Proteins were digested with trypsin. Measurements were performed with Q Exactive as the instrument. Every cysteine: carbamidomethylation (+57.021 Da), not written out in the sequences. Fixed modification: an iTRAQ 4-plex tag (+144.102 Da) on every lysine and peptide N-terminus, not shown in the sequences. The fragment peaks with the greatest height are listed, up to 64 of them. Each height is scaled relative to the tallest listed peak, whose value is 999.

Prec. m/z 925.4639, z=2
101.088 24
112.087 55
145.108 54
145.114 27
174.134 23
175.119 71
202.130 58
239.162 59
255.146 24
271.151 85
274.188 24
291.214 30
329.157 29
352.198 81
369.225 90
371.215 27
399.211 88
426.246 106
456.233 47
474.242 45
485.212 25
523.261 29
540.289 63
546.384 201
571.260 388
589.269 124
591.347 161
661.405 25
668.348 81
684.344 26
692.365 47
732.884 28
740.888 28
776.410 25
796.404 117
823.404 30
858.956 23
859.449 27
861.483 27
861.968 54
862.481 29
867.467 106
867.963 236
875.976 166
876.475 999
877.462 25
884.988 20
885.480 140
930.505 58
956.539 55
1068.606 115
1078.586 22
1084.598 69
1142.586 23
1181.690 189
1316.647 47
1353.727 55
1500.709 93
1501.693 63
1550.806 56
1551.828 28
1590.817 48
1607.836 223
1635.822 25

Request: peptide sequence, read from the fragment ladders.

Precursor m/z 925.4639, charge 2+, neutral mass 1848.913 Da.

The y series is read from the C-terminus and starts from water plus a proton (19.018):
y1 175.119: +156.101 = R
y3 369.225: +194.106 = perhaps P + P
y4 426.246: +57.021 = G
y5 540.289: +114.043 = N
y6 668.348: +128.059 = Q
y7 796.404: +128.056 = Q
y8 1068.606: +272.202 = K(+144.10)
y9 1181.690: +113.084 = L/I
y11 1353.727: +172.037 = a gap consistent with D + G
Subtracting the last y ion from MH+: 496.19 = a gap (residues unknown)

Reading, N- to C-terminus: (496.19 Da)(172.037 Da)LKQQNG(194.106 Da)R (unresolved stretches are given as masses). Read L as L or I.

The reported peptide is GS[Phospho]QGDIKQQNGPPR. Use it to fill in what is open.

496.19: [iTRAQ4plex]-GS[Phospho]Q, 496.180 by calculation
172.037: GD, 172.048 by calculation
194.106: PP, 194.106 by calculation
The whole peptide comes to 1848.909 Da, against 1848.913 measured.

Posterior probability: 0.99
Peak identities:
| m/z | ion |
|---|---|
| 175.119 | y1 |
| 369.225 | y3 |
| 426.246 | y4 |
| 540.289 | y5 |
| 668.348 | y6 |
| 796.404 | y7 |
| 1068.606 | y8 |
| 1181.690 | y9 |
| 591.347 | y9(2+) |
| 1353.727 | y11 |
| 202.130 | b1 |
| 255.146 | y2-NH3 |
| 352.198 | y3-NH3 |
| 523.261 | y5-NH3 |
| 732.884 | y12-NH3(2+) |
| 1550.806 | y13-H3PO4 |
| 271.151 | b2-H3PO4 |
| 399.211 | b3-H3PO4 |
| 456.233 | b4-H3PO4 |
| 571.260 | b5-H3PO4 |
| 684.344 | b6-H3PO4 |
| 956.539 | b7-H3PO4 |
| 1084.598 | b8-H3PO4 |
| 692.365 | b11-H3PO4(2+) |
| 740.888 | b12-H3PO4(2+) |
| 174.134 | a1 |
| 876.475 | p-H3PO4(2+) |
| 112.087 | immonium R-NH3 |
| 145.108 | whole tag |